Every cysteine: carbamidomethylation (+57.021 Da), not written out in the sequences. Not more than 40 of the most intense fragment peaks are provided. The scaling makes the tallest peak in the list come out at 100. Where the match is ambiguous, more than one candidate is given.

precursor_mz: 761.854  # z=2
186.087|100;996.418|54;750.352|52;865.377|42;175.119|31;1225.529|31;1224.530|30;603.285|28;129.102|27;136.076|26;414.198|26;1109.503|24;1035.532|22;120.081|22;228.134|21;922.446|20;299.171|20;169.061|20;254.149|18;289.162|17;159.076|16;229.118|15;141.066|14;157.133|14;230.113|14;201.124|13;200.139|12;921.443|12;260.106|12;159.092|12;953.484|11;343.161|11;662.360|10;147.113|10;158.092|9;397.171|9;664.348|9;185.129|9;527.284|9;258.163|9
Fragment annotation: {"175.119": "y1 +R", "289.162": "y2 +N", "603.285": "y5 +GQE", "750.352": "y6 +F", "865.377": "y7 +D", "996.418": "y8 +M", "1109.503": "y9 +L", "1224.530": "y10 +D", "186.087": "b2 +AN", "299.171": "b3 +I", "414.198": "b4 +D", "527.284": "b5 +L", "169.061": "b2-NH3", "397.171": "b4-NH3", "158.092": "a2", "200.139": "int. NI-CO", "201.124": "int. ID-CO", "228.134": "int. NI", "229.118": "int. ID", "343.161": "int. NID", "120.081": "imm(F)", "1225.529": "y10 iso1"}
Top candidate: ANIDLMDFGQENR, probability 99%
Modified residues: none
Formula: C63H99N19O23S
Bonds covered: 9 of 12
Observed mass: 1521.693 Da

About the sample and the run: Sample conditions: organism: cyanobacterial consortium (Candidatus Phormidium alkaliphilum with heterotrophic bacteria); material: cell pellet; treatment: 13C-bicarbonate (2% 13C); setting: stirred photobioreactor, 16:8 h light:dark. Digestion was done with trypsin. These are HCD spectra acquired on Q Exactive.